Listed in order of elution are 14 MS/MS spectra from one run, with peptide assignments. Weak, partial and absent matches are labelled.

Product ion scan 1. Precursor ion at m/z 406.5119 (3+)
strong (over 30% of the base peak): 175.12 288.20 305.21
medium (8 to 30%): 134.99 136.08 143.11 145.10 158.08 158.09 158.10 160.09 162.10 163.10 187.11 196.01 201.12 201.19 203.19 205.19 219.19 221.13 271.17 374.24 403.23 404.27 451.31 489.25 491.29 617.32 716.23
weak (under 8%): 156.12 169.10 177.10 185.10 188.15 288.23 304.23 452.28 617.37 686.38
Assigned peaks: -
Interpretation: none found
Neutral mass: 1216.514 Da

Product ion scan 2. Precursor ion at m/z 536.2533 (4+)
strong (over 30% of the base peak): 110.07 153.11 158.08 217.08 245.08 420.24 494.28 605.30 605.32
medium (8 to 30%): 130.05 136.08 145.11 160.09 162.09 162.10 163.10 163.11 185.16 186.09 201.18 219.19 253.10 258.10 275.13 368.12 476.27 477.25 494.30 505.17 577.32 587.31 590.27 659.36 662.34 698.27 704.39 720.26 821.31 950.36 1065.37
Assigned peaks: -
Interpretation: none found
Neutral mass: 2140.984 Da

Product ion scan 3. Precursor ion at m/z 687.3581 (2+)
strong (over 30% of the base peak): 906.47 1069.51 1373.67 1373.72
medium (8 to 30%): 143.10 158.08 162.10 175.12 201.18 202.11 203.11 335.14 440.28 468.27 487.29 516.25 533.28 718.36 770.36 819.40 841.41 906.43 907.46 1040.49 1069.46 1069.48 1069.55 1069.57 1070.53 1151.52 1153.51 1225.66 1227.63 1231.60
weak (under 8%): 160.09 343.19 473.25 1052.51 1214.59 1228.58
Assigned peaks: y1 = 175.12; y5 = 533.28; y7 = 718.36; y8 = 819.40; y9 = 906.43; b1 = 468.27; b5 = 841.41; b8 = 1052.51; y5-NH3 = 516.25; a1 = 440.28
Interpretation: (itraq8)-YSTNAPGGFR (confidence 0.90)
Molecular formula: C54[13C]7H92N17[15N]O18 | Precursor error: -1.9 ppm | Backbone bonds with an ion: 6 of 9 | Protein's organism: Felis catus | Neutral mass: 1372.702 Da | Order not shown by the fragments: N4-A5, P6-G8

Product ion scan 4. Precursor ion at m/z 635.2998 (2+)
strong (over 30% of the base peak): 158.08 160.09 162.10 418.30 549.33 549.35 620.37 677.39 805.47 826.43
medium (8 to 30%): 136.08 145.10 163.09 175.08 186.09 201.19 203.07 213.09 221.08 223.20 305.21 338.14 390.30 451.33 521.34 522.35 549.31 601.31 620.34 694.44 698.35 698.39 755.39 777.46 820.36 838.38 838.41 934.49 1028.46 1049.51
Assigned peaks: -
Interpretation: unidentified
Neutral mass: 1268.585 Da

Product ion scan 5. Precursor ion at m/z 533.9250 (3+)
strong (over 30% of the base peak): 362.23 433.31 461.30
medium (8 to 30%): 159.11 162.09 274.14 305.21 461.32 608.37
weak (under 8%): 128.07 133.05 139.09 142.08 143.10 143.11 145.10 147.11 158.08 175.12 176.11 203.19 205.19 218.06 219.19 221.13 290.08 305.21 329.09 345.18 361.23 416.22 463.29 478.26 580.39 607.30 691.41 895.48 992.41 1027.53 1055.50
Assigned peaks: -
Interpretation: no reliable match
Neutral mass: 1598.753 Da

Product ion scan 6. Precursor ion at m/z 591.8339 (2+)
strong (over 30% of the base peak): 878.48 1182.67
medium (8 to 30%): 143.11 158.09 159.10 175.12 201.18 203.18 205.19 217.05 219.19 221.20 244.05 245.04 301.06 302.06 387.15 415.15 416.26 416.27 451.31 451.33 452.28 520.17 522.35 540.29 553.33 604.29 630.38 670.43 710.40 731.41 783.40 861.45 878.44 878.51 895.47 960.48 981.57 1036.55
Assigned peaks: y1 = 175.12; y3 = 416.27; y6 = 731.41; b1 = 452.28; b5 = 895.47; b5-NH3 = 878.44
Interpretation: (itraq8)-FSDIQIR (confidence 0.40)
Neutral mass: 1181.653 Da

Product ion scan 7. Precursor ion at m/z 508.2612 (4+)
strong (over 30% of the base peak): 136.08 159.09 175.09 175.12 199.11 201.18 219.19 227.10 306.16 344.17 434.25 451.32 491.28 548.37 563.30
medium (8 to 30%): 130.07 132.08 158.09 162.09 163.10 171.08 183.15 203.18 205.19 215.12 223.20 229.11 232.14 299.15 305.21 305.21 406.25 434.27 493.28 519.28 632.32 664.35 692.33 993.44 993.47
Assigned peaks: -
Interpretation: unidentified
Neutral mass: 2029.016 Da

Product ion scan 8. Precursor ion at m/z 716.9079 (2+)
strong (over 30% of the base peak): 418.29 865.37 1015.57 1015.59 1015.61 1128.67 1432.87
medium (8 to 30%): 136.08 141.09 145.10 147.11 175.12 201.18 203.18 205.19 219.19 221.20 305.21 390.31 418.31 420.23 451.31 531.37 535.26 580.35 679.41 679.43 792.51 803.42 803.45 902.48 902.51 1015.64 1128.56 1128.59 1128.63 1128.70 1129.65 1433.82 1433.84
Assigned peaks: -
Interpretation: no peptide assigned
Neutral mass: 1431.801 Da

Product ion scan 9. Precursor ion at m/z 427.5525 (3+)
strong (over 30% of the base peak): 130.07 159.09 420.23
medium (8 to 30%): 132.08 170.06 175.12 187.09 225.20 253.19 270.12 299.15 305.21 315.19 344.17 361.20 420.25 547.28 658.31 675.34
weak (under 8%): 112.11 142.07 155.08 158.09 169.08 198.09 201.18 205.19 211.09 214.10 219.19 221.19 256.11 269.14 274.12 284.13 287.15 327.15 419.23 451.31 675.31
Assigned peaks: -
Interpretation: not identified
Neutral mass: 1279.636 Da

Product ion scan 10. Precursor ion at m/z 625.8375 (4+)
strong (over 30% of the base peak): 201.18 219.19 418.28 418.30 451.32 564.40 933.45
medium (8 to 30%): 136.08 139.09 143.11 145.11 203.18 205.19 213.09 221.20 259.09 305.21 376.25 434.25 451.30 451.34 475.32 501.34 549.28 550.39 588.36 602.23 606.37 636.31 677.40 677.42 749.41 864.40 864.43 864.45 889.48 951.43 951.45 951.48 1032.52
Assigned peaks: y1 = 451.32; y2 = 550.39; b1 = 418.30; b3 = 606.37; b4 = 677.42; b6 = 889.48; b2-H2O = 501.34; b3-H2O = 588.36; whole tag = 305.21
Interpretation: (itraq8)-ITSAPDMEEILTESEVK(itraq8) (confidence 0.80)
Neutral mass: 2499.321 Da

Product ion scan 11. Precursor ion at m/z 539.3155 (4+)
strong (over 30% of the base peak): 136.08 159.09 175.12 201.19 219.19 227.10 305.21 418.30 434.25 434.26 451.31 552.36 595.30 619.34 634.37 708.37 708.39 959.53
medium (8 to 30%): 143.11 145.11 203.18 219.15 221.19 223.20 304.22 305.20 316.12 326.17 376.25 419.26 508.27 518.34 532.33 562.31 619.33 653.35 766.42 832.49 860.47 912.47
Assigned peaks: y1 = 451.31; y2 = 552.36; b1 = 418.30; b3 = 634.37; b5 = 860.47; b6 = 959.53; internal-PEV = 326.17
Interpretation: (itraq8)-ITDPEVVFVANLTK(itraq8) (confidence 0.80)
Neutral mass: 2153.233 Da

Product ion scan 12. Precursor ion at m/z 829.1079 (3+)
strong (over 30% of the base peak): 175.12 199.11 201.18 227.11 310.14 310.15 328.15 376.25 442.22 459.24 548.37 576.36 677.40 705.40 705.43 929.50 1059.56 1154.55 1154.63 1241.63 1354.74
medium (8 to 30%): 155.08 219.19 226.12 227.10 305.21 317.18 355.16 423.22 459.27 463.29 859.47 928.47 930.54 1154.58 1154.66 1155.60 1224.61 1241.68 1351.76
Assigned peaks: -
Interpretation: none found
Neutral mass: 2484.302 Da

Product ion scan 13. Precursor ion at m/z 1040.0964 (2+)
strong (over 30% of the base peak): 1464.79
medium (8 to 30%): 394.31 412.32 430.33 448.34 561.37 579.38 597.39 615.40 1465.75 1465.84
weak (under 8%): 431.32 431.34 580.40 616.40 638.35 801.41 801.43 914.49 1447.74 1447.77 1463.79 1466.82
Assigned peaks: -
Interpretation: no confident match
Neutral mass: 2078.178 Da

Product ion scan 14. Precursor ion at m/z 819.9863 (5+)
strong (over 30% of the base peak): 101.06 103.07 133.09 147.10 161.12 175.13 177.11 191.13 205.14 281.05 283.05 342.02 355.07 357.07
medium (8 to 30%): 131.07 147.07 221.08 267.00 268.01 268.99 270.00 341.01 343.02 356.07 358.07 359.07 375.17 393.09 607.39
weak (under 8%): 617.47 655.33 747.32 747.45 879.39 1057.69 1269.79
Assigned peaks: -
Interpretation: unassigned
Neutral mass: 4094.895 Da

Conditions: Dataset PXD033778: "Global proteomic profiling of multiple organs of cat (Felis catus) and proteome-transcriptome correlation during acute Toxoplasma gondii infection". Source species: Felis catus. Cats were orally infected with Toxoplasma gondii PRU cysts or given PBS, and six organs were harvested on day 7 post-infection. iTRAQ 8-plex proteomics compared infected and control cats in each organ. Experimental condition: time: 7 days post-infection. Digest: trypsin. The instrument was TripleTOF 5600.